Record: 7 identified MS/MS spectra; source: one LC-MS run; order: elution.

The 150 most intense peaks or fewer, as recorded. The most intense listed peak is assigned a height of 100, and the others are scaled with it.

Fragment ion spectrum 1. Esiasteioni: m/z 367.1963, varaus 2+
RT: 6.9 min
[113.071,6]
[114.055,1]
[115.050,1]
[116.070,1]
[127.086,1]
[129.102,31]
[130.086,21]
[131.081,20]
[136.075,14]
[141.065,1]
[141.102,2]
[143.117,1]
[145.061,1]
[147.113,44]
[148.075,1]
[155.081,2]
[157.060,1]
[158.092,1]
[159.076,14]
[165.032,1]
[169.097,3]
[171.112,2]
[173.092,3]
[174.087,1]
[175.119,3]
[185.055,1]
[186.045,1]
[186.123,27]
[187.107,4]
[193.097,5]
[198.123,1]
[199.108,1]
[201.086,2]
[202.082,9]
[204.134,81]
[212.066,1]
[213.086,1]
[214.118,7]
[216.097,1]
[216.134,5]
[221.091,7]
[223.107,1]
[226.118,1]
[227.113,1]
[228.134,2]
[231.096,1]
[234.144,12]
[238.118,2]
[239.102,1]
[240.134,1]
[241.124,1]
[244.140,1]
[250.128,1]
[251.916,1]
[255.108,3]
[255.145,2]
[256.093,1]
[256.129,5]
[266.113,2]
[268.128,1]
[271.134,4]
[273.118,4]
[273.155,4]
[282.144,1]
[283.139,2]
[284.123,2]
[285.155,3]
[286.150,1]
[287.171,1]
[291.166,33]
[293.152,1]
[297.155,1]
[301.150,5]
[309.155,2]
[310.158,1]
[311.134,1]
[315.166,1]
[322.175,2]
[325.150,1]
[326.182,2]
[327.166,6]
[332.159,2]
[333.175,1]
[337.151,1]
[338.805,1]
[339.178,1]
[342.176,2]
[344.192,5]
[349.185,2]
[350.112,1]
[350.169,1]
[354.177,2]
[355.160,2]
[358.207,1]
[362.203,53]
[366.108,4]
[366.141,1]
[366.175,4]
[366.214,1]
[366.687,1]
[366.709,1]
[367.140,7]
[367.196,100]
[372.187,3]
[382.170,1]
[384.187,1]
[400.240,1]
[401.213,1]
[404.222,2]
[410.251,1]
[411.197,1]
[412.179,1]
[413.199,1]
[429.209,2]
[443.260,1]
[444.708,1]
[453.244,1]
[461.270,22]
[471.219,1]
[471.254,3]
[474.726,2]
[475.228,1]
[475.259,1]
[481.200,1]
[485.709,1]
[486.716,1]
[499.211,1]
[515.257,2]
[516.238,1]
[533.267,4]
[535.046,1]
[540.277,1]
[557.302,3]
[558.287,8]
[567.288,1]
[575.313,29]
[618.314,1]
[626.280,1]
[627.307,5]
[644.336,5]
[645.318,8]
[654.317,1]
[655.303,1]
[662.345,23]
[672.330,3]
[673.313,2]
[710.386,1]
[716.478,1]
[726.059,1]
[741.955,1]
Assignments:
147.113	y1 +K
234.144	y2 +S
291.166	y3 +G
362.203	y4 +A
461.270	y5 +V
575.313	y6 +N
662.345	y7 +S
159.076	b2 +AS
273.118	b3 +N
372.187	b4 +V
129.102	y1-H2O
130.086	y1-NH3
216.134	y2-H2O
273.155	y3-H2O
344.192	y4-H2O
173.092	y4-NH3 2+
443.260	y5-H2O
557.302	y6-H2O
558.287	y6-NH3
644.336	y7-H2O
645.318	y7-NH3
141.065	b2-H2O
255.108	b3-H2O
256.093	b3-NH3
354.177	b4-H2O
355.160	b4-NH3
131.081	a2
367.196	precursor 2+
143.117	int. VA-CO
145.061	int. GS
171.112	int. VA
174.087	int. SN-CO
186.123	int. NV-CO
202.082	int. SN
214.118	int. NV
216.097	int. AGS
228.134	int. VAG
283.139	int. SNV-H2O
285.155	int. NVA
301.150	int. SNV
315.166	int. VAGS
342.176	int. NVAG
Potential peptides:
#1 ASNVAGSK: almost certain, 99%
Source protein: Titin (TTN, Q8WZ42); Neutral mass: 732.378 Da; Order not shown by the fragments: none

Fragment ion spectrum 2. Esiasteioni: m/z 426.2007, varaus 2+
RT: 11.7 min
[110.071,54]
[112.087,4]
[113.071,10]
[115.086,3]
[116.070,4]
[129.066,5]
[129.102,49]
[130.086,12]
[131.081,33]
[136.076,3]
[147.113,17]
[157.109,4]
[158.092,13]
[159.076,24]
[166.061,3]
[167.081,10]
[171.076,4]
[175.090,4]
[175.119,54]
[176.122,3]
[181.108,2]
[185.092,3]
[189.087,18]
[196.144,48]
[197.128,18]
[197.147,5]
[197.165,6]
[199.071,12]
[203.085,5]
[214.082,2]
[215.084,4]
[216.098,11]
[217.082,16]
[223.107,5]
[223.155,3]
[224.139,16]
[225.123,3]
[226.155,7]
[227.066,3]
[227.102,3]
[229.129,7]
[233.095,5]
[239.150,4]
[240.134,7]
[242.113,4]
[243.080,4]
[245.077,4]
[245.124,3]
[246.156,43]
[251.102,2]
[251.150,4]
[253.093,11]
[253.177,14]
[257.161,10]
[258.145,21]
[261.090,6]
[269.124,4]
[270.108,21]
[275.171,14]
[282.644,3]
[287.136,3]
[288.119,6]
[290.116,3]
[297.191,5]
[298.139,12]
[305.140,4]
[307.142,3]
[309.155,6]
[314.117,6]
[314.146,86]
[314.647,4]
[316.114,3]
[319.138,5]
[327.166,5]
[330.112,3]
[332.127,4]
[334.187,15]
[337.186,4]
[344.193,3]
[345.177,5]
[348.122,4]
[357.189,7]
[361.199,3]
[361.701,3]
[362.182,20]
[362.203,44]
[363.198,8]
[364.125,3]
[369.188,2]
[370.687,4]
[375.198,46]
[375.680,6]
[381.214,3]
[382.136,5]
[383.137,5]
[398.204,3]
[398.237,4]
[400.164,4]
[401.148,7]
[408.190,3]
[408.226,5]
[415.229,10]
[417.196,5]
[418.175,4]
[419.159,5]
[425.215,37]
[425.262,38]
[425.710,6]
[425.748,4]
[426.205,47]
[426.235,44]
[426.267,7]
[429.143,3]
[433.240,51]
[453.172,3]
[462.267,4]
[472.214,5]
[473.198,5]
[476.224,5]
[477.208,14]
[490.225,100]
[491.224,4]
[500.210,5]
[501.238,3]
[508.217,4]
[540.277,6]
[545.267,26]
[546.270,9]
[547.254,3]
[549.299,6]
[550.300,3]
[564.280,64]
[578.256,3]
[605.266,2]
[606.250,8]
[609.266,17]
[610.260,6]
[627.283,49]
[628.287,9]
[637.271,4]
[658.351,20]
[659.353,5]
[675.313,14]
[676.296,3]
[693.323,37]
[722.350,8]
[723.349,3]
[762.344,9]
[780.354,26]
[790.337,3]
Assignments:
147.113	y1 +K
275.171	y2 +Q
362.203	y3 +S
433.240	y4 +A
564.280	y5 +M
282.644	y5 2+
693.323	y6 +E
780.354	y7 +S
159.076	b2 +AS
288.119	b3 +E
419.159	b4 +M
129.102	y1-H2O
130.086	y1-NH3
257.161	y2-H2O
258.145	y2-NH3
344.193	y3-H2O
345.177	y3-NH3
415.229	y4-H2O
547.254	y5-NH3
675.313	y6-H2O
676.296	y6-NH3
762.344	y7-H2O
270.108	b3-H2O
401.148	b4-H2O
131.081	a2
417.196	precursor-H2O 2+
269.124	int. ASQ-H2O
287.136	int. ASQ
290.116	int. MAS
314.117	int. EMA-H2O
330.112	int. SEM-H2O
332.127	int. EMA
348.122	int. SEM
418.175	int. MASQ
Potential peptides:
#1 ASEMASQK: almost certain, 99%
Source protein: Nebulette (NEBL, O76041); Neutral mass: 850.387 Da; Order not shown by the fragments: none

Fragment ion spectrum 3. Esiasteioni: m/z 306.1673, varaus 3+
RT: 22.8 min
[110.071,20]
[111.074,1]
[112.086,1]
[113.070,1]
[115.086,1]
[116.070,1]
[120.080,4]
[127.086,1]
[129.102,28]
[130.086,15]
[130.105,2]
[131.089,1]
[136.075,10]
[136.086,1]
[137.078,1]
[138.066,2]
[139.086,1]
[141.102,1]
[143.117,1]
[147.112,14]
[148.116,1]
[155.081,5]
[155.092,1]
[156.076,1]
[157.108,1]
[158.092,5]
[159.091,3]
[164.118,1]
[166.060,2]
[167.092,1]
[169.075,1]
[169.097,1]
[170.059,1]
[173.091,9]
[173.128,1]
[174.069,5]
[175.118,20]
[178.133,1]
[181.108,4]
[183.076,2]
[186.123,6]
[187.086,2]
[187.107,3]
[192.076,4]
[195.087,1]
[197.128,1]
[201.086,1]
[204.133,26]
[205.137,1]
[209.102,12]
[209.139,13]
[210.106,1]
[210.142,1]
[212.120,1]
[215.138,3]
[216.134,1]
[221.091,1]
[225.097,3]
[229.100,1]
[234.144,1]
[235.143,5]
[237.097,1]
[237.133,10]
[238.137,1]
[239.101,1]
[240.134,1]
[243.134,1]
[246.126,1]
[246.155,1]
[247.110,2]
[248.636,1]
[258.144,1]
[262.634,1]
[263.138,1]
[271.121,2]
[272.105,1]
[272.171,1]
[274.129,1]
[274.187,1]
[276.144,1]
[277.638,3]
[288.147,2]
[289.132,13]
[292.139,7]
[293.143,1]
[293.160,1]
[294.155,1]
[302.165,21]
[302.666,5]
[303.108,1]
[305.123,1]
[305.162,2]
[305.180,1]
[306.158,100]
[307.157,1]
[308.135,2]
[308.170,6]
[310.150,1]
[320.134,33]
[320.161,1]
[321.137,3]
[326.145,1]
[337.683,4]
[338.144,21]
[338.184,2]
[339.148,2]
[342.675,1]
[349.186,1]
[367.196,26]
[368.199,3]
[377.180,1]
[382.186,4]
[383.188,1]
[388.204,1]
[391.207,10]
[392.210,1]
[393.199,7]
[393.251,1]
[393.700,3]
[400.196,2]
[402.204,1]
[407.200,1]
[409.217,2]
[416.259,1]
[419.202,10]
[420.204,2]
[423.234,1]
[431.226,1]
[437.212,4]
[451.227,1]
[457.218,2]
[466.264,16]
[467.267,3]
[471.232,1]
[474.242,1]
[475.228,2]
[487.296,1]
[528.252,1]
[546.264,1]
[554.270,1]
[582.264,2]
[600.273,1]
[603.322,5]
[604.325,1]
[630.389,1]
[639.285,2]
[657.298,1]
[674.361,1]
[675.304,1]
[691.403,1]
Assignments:
147.112	y1 +K
204.133	y2 +G
367.196	y3 +Y
466.264	y4 +V
603.322	y5 +H
302.165	y5 2+
674.361	y6 +A
337.683	y6 2+
402.204	y7 2+ +E
243.134	b2 +IE
451.227	b4 +AH
129.102	y1-H2O
130.086	y1-NH3
186.123	y2-H2O
187.107	y2-NH3
349.186	y3-H2O
393.199	y7-H2O 2+
215.138	a2
423.234	a4
308.170	int. AHV
320.134	int. EAH-H2O
320.161	int. VYG
338.144	int. EAH
400.196	int. HVY
437.212	int. EAHV
457.218	int. HVYG
471.232	int. AHVY
110.071	imm(H)
136.075	imm(Y)
111.074	imm(H) isotope
130.105	y1-H2O isotope
131.089	y1-NH3 isotope
137.078	imm(Y) isotope
148.116	y1 isotope
205.137	y2 isotope
302.666	y5 2+ isotope
321.137	int. EAH-H2O isotope
338.184	y6 2+ isotope
339.148	int. EAH isotope
368.199	y3 isotope
393.700	y7-H2O 2+ isotope
467.267	y4 isotope
604.325	y5 isotope
Potential peptides:
#1 IEAHVYGK: almost certain, 99%
Source protein: Titin (TTN, Q8WZ42); Neutral mass: 915.480 Da; Order not shown by the fragments: none

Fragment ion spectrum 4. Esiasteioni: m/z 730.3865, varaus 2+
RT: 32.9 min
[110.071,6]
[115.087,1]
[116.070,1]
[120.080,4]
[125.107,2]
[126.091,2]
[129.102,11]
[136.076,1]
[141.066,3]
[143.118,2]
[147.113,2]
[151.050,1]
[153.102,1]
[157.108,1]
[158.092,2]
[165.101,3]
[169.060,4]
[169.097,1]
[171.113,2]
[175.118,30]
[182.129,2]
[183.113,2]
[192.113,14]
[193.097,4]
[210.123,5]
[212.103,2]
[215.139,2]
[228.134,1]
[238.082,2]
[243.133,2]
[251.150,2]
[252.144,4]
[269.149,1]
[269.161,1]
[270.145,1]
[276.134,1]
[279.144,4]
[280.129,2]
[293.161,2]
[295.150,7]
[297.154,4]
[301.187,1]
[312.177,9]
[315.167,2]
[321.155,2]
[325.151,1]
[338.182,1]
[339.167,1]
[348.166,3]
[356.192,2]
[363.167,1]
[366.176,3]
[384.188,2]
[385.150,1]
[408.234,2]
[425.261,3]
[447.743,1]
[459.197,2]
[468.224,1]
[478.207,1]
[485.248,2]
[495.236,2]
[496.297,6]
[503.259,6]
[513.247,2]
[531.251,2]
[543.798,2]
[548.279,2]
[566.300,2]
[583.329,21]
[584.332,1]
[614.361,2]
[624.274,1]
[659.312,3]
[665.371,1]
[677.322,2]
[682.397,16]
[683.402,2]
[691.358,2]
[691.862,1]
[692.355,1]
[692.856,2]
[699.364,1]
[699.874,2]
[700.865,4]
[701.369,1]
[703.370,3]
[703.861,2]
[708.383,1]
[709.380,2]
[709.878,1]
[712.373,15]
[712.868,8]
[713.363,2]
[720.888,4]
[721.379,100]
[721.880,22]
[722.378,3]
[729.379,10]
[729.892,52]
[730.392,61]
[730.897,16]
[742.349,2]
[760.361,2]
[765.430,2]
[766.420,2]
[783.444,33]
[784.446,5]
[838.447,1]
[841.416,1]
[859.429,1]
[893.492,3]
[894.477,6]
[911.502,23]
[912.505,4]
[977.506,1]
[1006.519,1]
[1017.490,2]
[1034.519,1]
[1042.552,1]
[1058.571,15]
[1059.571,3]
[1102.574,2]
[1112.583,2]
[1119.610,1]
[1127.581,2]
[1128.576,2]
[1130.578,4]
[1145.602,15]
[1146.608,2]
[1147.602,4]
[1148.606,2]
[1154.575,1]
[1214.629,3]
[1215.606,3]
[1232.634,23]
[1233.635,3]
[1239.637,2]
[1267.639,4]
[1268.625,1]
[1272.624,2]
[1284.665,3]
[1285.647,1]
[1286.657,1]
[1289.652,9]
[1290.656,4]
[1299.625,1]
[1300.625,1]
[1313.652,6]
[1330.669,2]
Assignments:
175.118	y1 +R
312.177	y2 +H
425.261	y3 +L
496.297	y4 +A
583.329	y5 +S
682.397	y6 +V
783.444	y7 +T
911.502	y8 +Q
1058.571	y9 +F
1145.602	y10 +S
1232.634	y11 +S
1289.652	y12 +G
171.113	b1 +(ac)-K
228.134	b2 +G
315.167	b3 +S
677.322	b6 +SFQ
339.167	b6 2+
1285.647	b12
157.108	y1-H2O
158.092	y1-NH3
295.150	y2-NH3
408.234	y3-NH3
566.300	y5-NH3
665.371	y6-NH3
765.430	y7-H2O
766.420	y7-NH3
893.492	y8-H2O
894.477	y8-NH3
447.743	y8-NH3 2+
1128.576	y10-NH3
1214.629	y11-H2O
1215.606	y11-NH3
1272.624	y12-NH3
210.123	b2-H2O
297.154	b3-H2O
384.188	b4-H2O
531.251	b5-H2O
659.312	b6-H2O
760.361	b7-H2O
859.429	b8-H2O
1017.490	b10-H2O
1130.578	b11-H2O
1267.639	b12-H2O
1268.625	b12-NH3
143.118	a1
721.379	precursor-H2O 2+
251.150	int. LH
276.134	int. FQ
363.167	int. SFQ
110.071	imm(H)
120.080	imm(F)
584.332	y5 isotope
683.402	y6 isotope
721.880	precursor-H2O 2+ isotope
722.378	precursor-H2O 2+ 2nd isotope
784.446	y7 isotope
912.505	y8 isotope
1059.571	y9 isotope
1146.608	y10 isotope
1233.635	y11 isotope
1286.657	b12 isotope
1290.656	y12 isotope
Potential peptides:
#1 (ac)-KGSSFQTVSALHR: almost certain, 99%
Neutral mass: 1458.758 Da; Order not shown by the fragments: none

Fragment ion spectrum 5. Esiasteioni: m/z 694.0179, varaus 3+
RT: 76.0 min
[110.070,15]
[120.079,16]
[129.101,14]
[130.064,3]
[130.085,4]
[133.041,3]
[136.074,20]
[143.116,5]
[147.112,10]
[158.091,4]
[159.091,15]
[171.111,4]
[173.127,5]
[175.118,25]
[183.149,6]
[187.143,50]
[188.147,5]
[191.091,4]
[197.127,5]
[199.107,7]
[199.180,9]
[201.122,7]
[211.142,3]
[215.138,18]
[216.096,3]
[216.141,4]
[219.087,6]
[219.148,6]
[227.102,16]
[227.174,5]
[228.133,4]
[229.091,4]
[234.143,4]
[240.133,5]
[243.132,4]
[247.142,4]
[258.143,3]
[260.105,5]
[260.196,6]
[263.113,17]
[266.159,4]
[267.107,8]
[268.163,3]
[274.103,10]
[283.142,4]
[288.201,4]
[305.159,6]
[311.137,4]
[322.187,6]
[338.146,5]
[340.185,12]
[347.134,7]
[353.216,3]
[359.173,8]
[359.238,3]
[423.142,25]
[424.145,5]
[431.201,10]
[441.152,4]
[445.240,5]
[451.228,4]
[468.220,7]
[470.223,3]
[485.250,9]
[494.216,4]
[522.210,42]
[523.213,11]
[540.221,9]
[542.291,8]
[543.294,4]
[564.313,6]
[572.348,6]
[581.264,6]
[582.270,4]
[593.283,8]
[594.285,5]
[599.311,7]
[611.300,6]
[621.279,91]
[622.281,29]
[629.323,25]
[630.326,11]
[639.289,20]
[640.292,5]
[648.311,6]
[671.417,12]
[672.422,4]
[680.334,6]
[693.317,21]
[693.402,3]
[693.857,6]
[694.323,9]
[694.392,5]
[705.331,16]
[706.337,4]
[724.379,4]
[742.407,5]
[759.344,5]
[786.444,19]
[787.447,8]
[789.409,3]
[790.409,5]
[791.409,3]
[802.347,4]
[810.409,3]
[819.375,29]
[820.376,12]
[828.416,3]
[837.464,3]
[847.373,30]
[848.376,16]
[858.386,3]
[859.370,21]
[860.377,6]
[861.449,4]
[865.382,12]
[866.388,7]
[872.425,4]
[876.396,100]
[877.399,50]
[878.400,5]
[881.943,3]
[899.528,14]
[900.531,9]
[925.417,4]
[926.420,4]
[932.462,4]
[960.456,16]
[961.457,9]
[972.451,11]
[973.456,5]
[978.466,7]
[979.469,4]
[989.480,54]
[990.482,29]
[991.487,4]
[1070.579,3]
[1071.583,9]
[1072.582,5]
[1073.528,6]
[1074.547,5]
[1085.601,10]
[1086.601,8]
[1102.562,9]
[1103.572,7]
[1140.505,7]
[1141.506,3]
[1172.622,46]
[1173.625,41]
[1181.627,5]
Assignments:
175.118	y1 +R
322.187	y2 +F
485.250	y3 +Y
648.311	y4 +Y
705.331	y5 +G
819.375	y6 +N
876.396	y7 +G
989.480	y8 +I
1102.562	y9 +I
441.152	b3 +(ac)-THC(cam)
540.221	b4 +V
639.289	b5 +V
865.382	b7 +PE
978.466	b8 +L
158.091	y1-NH3
305.159	y2-NH3
468.220	y3-NH3
802.347	y6-NH3
859.370	y7-NH3
972.451	y8-NH3
263.113	b2-H2O
423.142	b3-H2O
522.210	b4-H2O
621.279	b5-H2O
847.373	b7-H2O
960.456	b8-H2O
143.116	int. IG-CO
171.111	int. IG
197.127	int. VP
199.107	int. PE-CO
199.180	int. LI-CO
215.138	int. EL-CO
227.102	int. PE
227.174	int. LI
229.091	int. GNG
243.132	int. EL
260.105	int. C(cam)V
283.142	int. YF-CO
311.137	int. YF
340.185	int. PEL
359.173	int. C(cam)VV
110.070	imm(H)
120.079	imm(F)
133.041	imm(C(cam))
136.074	imm(Y)
216.141	int. EL-CO isotope
424.145	b3-H2O isotope
523.213	b4-H2O isotope
622.281	b5-H2O isotope
640.292	b5 isotope
706.337	y5 isotope
820.376	y6 isotope
848.376	b7-H2O isotope
860.377	y7-NH3 isotope
866.388	b7 isotope
877.399	y7 isotope
878.400	y7 2nd isotope
961.457	b8-H2O isotope
973.456	y8-NH3 isotope
979.469	b8 isotope
990.482	y8 isotope
991.487	y8 2nd isotope
1103.572	y9 isotope
Potential peptides:
#1 (ac)-THC(cam)VVPELIIGNGYYFR: almost certain, 99%
Source protein: Myosin-binding protein C, cardiac-type (MYBPC3, Q14896); Neutral mass: 2079.032 Da; Order not shown by the fragments: T1-C3, P6-E7

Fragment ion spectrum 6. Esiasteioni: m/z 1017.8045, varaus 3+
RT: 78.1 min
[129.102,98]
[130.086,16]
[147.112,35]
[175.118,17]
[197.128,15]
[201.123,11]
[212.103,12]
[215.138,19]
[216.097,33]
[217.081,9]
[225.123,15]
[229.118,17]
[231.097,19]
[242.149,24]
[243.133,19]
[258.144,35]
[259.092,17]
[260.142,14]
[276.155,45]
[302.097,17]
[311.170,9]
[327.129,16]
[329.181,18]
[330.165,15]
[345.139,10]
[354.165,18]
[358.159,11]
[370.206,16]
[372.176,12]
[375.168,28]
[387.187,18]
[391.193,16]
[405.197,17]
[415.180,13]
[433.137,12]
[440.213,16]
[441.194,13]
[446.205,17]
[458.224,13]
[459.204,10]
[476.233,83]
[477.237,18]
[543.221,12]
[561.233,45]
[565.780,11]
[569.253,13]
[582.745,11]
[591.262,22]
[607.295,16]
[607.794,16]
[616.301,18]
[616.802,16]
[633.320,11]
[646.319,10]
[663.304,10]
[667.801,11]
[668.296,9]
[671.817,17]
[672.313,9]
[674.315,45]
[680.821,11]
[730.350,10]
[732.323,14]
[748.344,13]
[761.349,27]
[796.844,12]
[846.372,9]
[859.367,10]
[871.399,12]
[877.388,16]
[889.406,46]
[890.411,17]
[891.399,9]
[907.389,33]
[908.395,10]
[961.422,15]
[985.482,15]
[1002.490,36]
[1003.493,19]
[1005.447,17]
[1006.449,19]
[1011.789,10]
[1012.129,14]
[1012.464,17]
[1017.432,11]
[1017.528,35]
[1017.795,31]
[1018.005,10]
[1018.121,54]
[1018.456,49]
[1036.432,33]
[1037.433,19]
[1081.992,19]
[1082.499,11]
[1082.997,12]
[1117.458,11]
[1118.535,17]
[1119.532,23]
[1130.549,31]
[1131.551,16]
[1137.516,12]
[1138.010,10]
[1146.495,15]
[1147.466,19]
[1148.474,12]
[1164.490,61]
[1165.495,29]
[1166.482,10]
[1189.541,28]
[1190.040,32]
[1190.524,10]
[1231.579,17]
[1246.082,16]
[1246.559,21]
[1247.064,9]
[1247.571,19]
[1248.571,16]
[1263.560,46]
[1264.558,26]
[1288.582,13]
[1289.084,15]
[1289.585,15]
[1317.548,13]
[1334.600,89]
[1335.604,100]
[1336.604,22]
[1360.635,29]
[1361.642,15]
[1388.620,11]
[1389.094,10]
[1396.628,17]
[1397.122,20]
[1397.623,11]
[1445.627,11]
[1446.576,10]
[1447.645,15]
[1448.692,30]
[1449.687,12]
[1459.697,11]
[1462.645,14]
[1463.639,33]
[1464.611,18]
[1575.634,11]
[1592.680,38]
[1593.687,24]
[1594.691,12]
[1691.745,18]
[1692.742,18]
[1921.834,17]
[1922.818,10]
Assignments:
147.112	y1 +K
276.155	y2 +E
405.197	y3 +E
476.233	y4 +A
591.262	y5 +N(deam)
907.389	y7 +C(cam)R
1036.432	y8 +E
1164.490	y9 +Q
582.745	y9 2+
1263.560	y10 +V
1334.600	y11 +A
667.801	y11 2+
1463.639	y12 +E
732.323	y12 2+
1592.680	y13 +E
796.844	y13 2+
1691.745	y14 +V
846.372	y14 2+
1921.834	y16 +TE
961.422	y16 2+
1081.992	y18 2+ +LQ
1189.541	y20 2+ +SQ
1246.082	y21 2+ +L
1396.628	y24 2+ +DAD
260.142	b2 +KM
375.168	b3 +D
446.205	b4 +A
561.233	b5 +D
674.315	b6 +L
761.349	b7 +S
889.406	b8 +Q
1002.490	b9 +L
1130.549	b10 +Q
565.780	b10 2+
616.301	b11 2+ +T
1360.635	b12 +E
680.821	b12 2+
1459.697	b13 +V
730.350	b13 2+
1288.582	b22 2+
1388.620	b24 2+ +AE
129.102	y1-H2O
130.086	y1-NH3
258.144	y2-H2O
387.187	y3-H2O
458.224	y4-H2O
459.204	y4-NH3
1147.466	y9-NH3
1445.627	y12-H2O
1137.516	y19-NH3 2+
543.221	b5-H2O
372.176	b7-H2O 2+
871.399	b8-H2O
607.295	b11-H2O 2+
671.817	b12-H2O 2+
646.319	a6
1011.789	precursor-H2O 3+
1017.795	precursor 3+
201.123	int. LS
216.097	int. SQ
229.118	int. DL
231.097	int. TE
242.149	int. QL
259.092	int. EE
302.097	int. DAD
311.170	int. LSQ-H2O
329.181	int. LSQ
330.165	int. TEV
358.159	int. EVE
370.206	int. QLQ
415.180	int. DADL
433.137	int. MDAD
477.237	y4 isotope
607.794	b11-H2O 2+ isotope
616.802	b11 2+ isotope
672.313	b12-H2O 2+ isotope
890.411	b8 isotope
908.395	y7 isotope
1003.493	b9 isotope
1012.129	precursor-H2O 3+ isotope
1012.464	precursor-H2O 3+ 2nd isotope
1018.121	precursor 3+ isotope
1018.456	precursor 3+ 2nd isotope
1037.433	y8 isotope
1082.499	y18 2+ isotope
1082.997	y18 2+ 2nd isotope
1131.551	b10 isotope
1138.010	y19-NH3 2+ isotope
1148.474	y9-NH3 isotope
1165.495	y9 isotope
1190.040	y20 2+ isotope
1264.558	y10 isotope
1289.084	b22 2+ isotope
1289.585	b22 2+ 2nd isotope
1335.604	y11 isotope
1336.604	y11 2nd isotope
1361.642	b12 isotope
1397.122	y24 2+ isotope
1397.623	y24 2+ 2nd isotope
1593.687	y13 isotope
1594.691	y13 2nd isotope
1692.742	y14 isotope
Potential peptides:
#1 KMDADLSQLQTEVEEAVQEC(cam)RN(deam)AEEK: almost certain, 99%
Source protein: Myosin-7 (MYH7, P12883); Neutral mass: 3050.392 Da; Order not shown by the fragments: K1-M2, C20-R21

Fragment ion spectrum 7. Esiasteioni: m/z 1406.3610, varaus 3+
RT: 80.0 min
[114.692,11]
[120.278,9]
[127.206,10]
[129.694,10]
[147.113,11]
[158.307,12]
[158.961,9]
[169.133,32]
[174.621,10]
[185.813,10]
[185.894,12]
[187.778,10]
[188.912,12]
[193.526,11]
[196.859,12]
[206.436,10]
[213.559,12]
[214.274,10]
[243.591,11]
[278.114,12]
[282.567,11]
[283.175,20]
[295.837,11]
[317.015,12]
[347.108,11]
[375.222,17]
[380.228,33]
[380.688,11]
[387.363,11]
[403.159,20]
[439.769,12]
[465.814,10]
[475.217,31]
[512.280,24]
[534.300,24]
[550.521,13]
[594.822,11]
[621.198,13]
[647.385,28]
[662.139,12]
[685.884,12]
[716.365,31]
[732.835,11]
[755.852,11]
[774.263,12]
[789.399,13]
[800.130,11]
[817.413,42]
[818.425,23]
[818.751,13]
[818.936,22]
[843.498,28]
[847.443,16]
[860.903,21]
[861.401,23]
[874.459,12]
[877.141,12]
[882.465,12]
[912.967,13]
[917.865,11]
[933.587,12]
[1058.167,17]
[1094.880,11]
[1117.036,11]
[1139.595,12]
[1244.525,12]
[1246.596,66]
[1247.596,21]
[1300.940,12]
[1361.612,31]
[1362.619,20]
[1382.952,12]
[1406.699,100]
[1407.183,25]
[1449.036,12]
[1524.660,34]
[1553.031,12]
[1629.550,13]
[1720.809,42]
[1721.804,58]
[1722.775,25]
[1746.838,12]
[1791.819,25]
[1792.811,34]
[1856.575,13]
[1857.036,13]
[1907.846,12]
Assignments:
147.113	y1 +K
375.222	y3 +VE
512.280	y4 +H
716.365	y6 +GF
817.413	y7 +T
1246.596	y12
1361.612	y13 +D
1524.660	y14 +Y
1720.809	y16 +PV
860.903	y16 2+
1791.819	y17 +A
647.385	b7
843.498	b9 +PV
283.175	int. PGK
380.228	int. PPGK
403.159	int. TWD
475.217	int. PVYD
534.300	int. PGPPGK
861.401	y16 2+ isotope
1247.596	y12 isotope
1362.619	y13 isotope
1721.804	y16 isotope
1792.811	y17 isotope
Potential peptides:
#1 IPGPPGKPVIYNVTSDGMSLTWDAPVYDGGSEVTGFHVEK: highly likely, 90%
Source protein: Titin (TTN, Q8WZ42); Neutral mass: 4216.061 Da; Order not shown by the fragments: I1-K7, P8-V9, I10-D23, P25-V26, G29-V33, G35-F36, V38-E39

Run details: Material from Homo sapiens was analysed. Sample details: clinical group: histologically normal; time: adult; material: heart; extract: SDS-PAGE gel protein fractionation; method: gel fractionation, LTQ Orbitrap Elite; fraction: 06. Protease for the digest: trypsin. Dissociation method: HCD.